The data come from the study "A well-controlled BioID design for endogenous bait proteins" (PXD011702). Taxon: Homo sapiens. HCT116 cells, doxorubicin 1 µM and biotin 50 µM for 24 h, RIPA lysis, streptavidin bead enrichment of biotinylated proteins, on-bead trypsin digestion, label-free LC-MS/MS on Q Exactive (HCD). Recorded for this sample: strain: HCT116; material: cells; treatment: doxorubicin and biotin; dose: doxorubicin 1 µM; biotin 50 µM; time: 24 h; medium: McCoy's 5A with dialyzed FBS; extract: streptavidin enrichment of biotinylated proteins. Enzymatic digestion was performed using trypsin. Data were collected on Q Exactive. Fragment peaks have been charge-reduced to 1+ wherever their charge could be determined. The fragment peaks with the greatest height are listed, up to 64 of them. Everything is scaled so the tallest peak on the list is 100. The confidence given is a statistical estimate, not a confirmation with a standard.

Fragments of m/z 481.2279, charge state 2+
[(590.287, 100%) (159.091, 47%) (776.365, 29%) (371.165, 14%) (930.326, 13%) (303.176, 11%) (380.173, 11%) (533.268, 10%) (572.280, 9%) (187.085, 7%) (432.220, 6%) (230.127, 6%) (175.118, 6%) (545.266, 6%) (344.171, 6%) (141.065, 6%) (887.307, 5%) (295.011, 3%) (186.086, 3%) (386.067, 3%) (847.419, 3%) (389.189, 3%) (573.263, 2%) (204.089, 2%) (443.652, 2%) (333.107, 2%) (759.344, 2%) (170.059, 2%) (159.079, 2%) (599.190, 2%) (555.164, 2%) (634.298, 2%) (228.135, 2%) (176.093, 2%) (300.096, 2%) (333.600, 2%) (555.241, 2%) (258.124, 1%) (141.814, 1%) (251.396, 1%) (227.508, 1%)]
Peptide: GGAWGTEQR - near certain, 99%
Formula: C40H60N14O14
Calculated monoisotopic mass: 960.4413 Da
Precursor error: -0.1 ppm
Cleavages seen: 6 of 8
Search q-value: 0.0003
Stretches of unproven order: G1-A3
Fragment ions:
175.12,y1
303.18,y2
432.22,y3
533.27,y4
590.29,y5
776.37,y6
186.09,b3
572.28,y5-H2O
573.26,y5-NH3
759.34,y6-NH3
380.17,y6-NH3^2
230.13,internal AW-CO
258.12,internal AW
159.09,imm W